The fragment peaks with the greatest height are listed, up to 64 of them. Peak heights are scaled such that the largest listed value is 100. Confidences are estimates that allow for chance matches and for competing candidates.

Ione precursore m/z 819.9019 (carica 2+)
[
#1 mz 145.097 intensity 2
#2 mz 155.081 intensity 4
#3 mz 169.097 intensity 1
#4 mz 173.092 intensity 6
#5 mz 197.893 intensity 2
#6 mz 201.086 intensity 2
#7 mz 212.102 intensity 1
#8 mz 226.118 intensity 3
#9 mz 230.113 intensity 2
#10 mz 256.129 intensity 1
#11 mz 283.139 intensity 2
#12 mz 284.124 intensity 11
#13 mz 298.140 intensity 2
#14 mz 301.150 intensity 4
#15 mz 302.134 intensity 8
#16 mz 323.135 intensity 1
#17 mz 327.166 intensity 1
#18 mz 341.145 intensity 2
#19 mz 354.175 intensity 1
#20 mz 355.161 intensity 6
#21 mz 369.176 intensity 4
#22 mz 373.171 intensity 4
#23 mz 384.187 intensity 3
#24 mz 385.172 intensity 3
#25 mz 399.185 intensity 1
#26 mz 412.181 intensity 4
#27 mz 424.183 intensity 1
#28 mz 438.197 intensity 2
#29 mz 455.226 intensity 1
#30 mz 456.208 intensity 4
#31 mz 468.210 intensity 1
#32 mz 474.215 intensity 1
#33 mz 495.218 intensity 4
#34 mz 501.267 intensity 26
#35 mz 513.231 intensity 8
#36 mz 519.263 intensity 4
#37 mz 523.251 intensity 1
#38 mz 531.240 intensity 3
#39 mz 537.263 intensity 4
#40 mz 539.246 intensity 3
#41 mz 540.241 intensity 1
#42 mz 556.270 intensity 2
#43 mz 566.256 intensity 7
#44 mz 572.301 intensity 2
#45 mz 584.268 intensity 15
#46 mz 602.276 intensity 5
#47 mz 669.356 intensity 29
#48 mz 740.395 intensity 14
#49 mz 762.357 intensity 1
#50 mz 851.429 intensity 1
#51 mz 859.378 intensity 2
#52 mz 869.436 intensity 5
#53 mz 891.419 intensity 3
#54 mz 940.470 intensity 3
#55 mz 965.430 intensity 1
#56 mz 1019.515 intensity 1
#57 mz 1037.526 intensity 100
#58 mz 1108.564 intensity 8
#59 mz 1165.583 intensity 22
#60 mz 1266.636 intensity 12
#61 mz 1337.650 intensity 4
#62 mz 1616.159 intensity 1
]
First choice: ATEATGAPAEAPAPQEK (prob. 99%)
PTMs: none | Monoisotopic mass: 1637.7897 Da | Error: -0.3 ppm | Explained intensity: 86% | Bond coverage: 12 of 16 | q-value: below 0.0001 | Precursor neutral mass: 1637.789 Da
Fragment ions: 501.267: y4, 572.301: y5, 669.356: y6, 740.395: y7, 869.436: y8, 940.470: y9, 1037.526: y10, 519.263: y10^2, 1108.564: y11, 1165.583: y12, 1266.636: y13, 1337.650: y14, 173.092: b2, 302.134: b3, 373.171: b4, 474.215: b5, 531.240: b6, 602.276: b7, 851.429: y8-18, 1019.515: y10-18, 155.081: b2-18, 284.124: b3-18, 355.161: b4-18, 456.208: b5-18, 513.231: b6-18, 584.268: b7-18, 145.097: a2, 169.097: internal AP, 201.086: internal EA, 212.102: internal ATG-18, 226.118: internal PQ, 230.113: internal ATG, 298.140: internal PAE, 301.150: internal ATGA, 327.166: internal TGAP, 369.176: internal APAE, 523.251: internal PAPQE, 537.263: internal PAEAPA

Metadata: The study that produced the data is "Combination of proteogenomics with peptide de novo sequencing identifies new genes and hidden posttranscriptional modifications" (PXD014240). Sample: Sordaria macrospora. Experimental condition: strain: R19027 (wild type); genotype: wild type; genome: PRJNA391581; material: mycelium; time: 7 days; medium: BMM liquid medium; method: trypsin digestion, pH 8. The peptides result from digestion with trypsin.